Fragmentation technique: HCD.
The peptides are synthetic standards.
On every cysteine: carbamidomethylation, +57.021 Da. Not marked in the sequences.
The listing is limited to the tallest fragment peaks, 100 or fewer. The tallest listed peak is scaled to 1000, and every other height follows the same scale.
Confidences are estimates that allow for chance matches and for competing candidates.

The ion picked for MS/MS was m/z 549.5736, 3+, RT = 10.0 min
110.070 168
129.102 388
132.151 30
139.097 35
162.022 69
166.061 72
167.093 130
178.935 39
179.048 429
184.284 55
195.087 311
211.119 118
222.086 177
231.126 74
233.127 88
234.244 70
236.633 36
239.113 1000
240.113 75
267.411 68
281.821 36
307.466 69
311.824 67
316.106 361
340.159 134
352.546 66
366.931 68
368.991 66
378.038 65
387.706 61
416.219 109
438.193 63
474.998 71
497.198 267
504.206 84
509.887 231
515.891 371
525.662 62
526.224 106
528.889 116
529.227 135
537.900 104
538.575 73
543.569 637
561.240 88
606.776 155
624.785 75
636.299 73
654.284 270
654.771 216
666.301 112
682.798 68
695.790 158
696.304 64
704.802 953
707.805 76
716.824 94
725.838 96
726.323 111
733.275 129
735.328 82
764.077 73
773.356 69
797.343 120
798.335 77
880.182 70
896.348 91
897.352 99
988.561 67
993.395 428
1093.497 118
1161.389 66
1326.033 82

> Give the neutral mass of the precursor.
1645.699 Da. Working: subtract the proton mass 1.00728 from the m/z, then multiply by 3.

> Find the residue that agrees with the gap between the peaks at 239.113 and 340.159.
Gap: 101.046 | Match: threonine (T) | Residue mass: 101.048

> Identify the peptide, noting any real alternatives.
THTGEKPYECKHC
Confidence: near certain

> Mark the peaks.
immonium H at 110.070, y1+ at 179.048, a2+ at 211.119, b2+ at 239.113, y2+ at 316.106, b3+ at 340.159, y7++ at 497.198, y12+++ at 515.891, b5+ at 526.224, precursor-H2O+++ at 543.569, y8++ at 561.240, b6-H2O+ at 636.299, y10++ at 654.284, b11++ at 666.301, y11-H2O++ at 695.790, y11++ at 704.802, b12-H2O++ at 725.838, b12-NH3++ at 726.323, y5+ at 733.275, y6+ at 896.348, y6+ isotope at 897.352, y7+ at 993.395